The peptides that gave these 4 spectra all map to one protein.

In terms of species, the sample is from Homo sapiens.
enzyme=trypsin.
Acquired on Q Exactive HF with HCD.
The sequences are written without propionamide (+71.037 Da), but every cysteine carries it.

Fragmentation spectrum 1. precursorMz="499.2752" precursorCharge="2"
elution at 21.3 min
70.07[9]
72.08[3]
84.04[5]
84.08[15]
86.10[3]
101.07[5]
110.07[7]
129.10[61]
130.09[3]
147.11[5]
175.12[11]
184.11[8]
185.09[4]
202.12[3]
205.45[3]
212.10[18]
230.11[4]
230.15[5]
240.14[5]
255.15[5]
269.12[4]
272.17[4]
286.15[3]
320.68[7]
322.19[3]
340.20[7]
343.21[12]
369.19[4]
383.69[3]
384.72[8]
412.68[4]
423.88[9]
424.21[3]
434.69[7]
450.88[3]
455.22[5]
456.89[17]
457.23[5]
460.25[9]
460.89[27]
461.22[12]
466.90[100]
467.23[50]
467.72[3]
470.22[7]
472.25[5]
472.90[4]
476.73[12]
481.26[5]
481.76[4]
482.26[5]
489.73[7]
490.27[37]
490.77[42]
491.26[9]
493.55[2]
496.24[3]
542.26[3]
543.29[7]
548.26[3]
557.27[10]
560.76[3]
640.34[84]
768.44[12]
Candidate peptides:
1. QTKPAEAPR	0.99
Marked peaks:
175.12: y1
272.17: y2
343.21: y3
472.25: y4
543.29: y5
640.34: y6
320.68: y6(2+)
768.44: y7
384.72: y7(2+)
230.11: b2
255.15: y2-NH3
455.22: y4-NH3
212.10: b2-H2O
340.20: b3-H2O
101.07: a1
202.12: a2
490.27: p-H2O(2+)
490.77: p-NH3(2+)
70.07: P immonium
84.04: E-H2O immonium
84.08: K-NH3 immonium

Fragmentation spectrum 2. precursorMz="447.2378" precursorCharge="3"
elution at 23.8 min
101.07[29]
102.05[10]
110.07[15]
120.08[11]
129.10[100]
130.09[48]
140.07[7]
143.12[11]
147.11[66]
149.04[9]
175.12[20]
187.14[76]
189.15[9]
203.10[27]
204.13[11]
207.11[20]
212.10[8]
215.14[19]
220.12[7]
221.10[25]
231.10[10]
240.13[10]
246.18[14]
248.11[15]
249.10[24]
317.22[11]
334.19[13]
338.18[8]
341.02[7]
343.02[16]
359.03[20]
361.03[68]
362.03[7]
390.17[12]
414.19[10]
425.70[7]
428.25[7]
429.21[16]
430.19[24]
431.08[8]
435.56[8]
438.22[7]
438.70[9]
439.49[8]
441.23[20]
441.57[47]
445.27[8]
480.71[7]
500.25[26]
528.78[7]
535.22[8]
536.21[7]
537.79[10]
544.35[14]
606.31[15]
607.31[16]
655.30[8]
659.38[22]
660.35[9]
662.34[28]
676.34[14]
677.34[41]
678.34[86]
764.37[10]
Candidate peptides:
1. QHGTEKDVQAVK	0.99
Marked peaks:
147.11: y1
246.18: y2
317.22: y3
445.27: y4
544.35: y5
659.38: y6
537.79: y10(2+)
606.31: y11(2+)
129.10: y1-H2O
130.09: y1-NH3
428.25: y4-NH3
528.78: y10-H2O(2+)
248.11: b2-H2O
249.10: b2-NH3
535.22: b5-H2O
536.21: b5-NH3
390.17: b7-NH3(2+)
101.07: a1
441.23: p-H2O(3+)
441.57: p-NH3(3+)
102.05: E immonium
110.07: H immonium

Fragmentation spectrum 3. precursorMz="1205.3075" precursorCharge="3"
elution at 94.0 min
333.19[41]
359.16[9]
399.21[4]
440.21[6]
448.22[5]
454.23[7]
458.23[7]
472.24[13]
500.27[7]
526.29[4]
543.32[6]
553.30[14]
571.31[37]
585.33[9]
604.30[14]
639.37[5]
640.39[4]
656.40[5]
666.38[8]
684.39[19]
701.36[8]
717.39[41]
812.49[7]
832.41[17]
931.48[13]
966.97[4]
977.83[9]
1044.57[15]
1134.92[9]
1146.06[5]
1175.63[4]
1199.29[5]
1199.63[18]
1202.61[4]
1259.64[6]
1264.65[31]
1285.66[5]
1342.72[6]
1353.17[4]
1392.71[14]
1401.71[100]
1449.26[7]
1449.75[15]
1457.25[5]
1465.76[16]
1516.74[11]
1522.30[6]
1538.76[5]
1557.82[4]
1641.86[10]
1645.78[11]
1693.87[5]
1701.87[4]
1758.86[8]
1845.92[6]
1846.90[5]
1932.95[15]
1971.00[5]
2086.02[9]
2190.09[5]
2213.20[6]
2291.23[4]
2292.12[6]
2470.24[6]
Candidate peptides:
1. VLSAEALKPGMLLTGTVSSLEDHGYLVDIGVDGTR	0.99
Marked peaks:
333.19: y3
448.22: y4
604.30: y6
717.39: y7
832.41: y8
931.48: y9
1044.57: y10
1264.65: y12
1401.71: y13
701.36: y13(2+)
1516.74: y14
1645.78: y15
1758.86: y16
1845.92: y17
1932.95: y18
966.97: y18(2+)
2190.09: y21
1146.06: y22(2+)
1202.61: y23(2+)
1353.17: y26(2+)
1465.76: y28(2+)
1522.30: y29(2+)
1557.82: y30(2+)
500.27: b5
571.31: b6
684.39: b7
812.49: b8
2213.20: b22
1175.63: b23(2+)
1285.66: b25(2+)
1449.26: b28(2+)
1392.71: y27-H2O(2+)
1457.25: y28-NH3(2+)
553.30: b6-H2O
666.38: b7-H2O
543.32: a6
656.40: a7
1199.29: p-H2O(3+)
1199.63: p-NH3(3+)
359.16: int. SAEA
399.21: int. PGML
1449.75: b28(2+) iso1

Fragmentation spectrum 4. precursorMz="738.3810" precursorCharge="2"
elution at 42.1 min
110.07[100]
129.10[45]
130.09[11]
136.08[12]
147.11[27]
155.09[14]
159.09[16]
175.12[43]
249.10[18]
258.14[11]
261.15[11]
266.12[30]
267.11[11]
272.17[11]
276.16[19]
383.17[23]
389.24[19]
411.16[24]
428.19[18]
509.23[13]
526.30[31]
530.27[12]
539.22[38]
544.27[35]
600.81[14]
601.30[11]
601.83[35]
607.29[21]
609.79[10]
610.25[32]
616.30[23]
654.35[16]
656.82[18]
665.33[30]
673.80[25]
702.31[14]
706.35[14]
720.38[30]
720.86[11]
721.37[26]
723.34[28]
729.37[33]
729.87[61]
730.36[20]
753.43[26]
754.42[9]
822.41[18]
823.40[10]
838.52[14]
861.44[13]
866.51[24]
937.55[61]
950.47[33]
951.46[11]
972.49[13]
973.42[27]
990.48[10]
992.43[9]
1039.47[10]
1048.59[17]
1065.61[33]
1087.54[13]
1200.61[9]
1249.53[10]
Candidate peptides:
1. GSEHQAIVQHLEK	0.99
Marked peaks:
147.11: y1
276.16: y2
389.24: y3
526.30: y4
654.35: y5
753.43: y6
866.51: y7
937.55: y8
1065.61: y9
601.83: y10(2+)
411.16: b4
539.22: b5
610.25: b6
723.34: b7
822.41: b8
950.47: b9
1087.54: b10
544.27: b10(2+)
1200.61: b11
600.81: b11(2+)
665.33: b12(2+)
129.10: y1-H2O
130.09: y1-NH3
258.14: y2-H2O
1048.59: y9-NH3
656.82: b12-NH3(2+)
383.17: a4
729.37: p-H2O(2+)
729.87: p-NH3(2+)
249.10: int. EH-H2O
266.12: int. HQ
267.11: int. EH
110.07: H immonium

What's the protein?
Protein RRP5 homolog (PDCD11, Q14690).